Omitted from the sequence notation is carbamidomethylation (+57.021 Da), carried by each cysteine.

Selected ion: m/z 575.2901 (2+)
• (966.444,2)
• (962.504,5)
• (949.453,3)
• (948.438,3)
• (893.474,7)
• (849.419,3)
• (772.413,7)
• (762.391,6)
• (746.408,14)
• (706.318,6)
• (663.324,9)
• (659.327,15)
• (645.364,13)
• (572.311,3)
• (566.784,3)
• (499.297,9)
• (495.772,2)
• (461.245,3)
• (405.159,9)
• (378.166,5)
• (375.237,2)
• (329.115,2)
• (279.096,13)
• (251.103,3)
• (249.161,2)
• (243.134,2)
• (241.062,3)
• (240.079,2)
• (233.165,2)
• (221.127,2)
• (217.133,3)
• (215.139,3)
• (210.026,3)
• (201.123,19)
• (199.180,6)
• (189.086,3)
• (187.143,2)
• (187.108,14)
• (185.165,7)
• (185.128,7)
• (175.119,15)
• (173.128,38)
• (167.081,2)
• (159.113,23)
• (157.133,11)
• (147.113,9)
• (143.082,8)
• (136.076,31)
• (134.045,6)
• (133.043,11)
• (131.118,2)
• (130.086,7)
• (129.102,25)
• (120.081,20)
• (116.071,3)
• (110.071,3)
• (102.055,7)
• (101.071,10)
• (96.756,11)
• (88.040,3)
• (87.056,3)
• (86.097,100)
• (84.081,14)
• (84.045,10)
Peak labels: 84.045 immonium Q-NH3 | 86.097 immonium L/I | 88.040 immonium D | 101.071 immonium Q | 133.043 immonium C(cam) | 136.076 immonium Y | 175.119 y(1) | 251.103 a(2) | 279.096 b(2) | 378.166 b(3) | 499.297 y(4) | 659.327 y(5) | 772.413 y(6)
Best candidate: YDVICPVQR
Confidence: 0.98
Formula: C50H80N14O15S | Calculated monoisotopic mass: 1148.5648 Da | Error: +0.7 ppm | Cleavages seen: 5 of 8 | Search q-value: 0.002 | Protein match: Proline iminopeptidase (TRIADDRAFT_27689, B3S1Y9) | Position in protein: 271-279 | Residues the ladder does not order: Y1-D2, P6-Q8

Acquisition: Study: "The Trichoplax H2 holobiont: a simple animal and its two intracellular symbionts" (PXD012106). Source organism: Trichoplax sp. H2. Recorded for this sample: material: whole animals. The protease here was trypsin. Tandem mass spectra were obtained on Q Exactive by means of HCD fragmentation.